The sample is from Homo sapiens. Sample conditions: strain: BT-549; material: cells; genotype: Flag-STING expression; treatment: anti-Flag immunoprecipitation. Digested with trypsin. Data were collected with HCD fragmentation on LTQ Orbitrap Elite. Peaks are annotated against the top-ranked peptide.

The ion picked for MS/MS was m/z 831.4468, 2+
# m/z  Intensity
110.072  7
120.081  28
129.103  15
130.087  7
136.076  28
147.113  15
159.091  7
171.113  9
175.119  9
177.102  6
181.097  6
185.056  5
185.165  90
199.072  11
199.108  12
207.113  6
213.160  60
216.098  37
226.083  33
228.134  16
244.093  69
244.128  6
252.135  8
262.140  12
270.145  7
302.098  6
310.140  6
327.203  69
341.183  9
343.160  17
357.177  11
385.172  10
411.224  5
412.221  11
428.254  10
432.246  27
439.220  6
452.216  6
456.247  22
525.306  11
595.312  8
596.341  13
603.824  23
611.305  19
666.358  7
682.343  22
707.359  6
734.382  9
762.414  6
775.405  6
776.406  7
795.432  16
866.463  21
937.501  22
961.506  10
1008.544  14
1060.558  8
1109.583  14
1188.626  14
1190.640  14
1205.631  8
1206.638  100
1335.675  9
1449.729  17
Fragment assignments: nothing assigned
Suggested sequence: no confident match
Precursor neutral mass: 1660.879 Da